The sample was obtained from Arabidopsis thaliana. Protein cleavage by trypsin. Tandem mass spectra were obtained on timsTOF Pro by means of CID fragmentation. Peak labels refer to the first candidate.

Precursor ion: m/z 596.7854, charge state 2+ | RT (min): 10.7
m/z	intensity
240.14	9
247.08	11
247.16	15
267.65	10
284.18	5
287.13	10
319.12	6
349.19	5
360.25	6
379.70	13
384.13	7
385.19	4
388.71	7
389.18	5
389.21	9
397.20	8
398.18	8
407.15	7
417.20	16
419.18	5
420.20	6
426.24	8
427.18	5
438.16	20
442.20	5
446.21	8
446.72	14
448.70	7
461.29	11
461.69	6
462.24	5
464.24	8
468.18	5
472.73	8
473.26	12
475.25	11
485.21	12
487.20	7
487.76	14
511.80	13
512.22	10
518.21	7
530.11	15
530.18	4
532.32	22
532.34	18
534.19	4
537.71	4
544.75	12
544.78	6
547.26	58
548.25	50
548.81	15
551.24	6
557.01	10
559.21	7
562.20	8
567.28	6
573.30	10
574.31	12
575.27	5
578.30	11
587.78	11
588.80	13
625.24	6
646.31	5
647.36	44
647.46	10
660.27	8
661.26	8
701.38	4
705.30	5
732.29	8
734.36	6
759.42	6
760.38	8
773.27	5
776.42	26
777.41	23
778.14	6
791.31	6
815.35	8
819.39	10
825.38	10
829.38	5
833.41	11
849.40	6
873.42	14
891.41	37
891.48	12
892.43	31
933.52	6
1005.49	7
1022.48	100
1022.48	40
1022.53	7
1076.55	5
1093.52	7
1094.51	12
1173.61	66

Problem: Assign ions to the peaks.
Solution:
y4 461.29
y5 +A 532.32
y6 +D 647.36
y8 +DE 891.41
y8^2 446.21
y9 +M 1022.48
y10 +A 1093.52
y10^2 547.26
b6 661.26
b7 +A 732.29
y8-18 873.42
p-18^2 587.78

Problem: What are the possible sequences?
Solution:
1. VAMDEDATGKR (98%)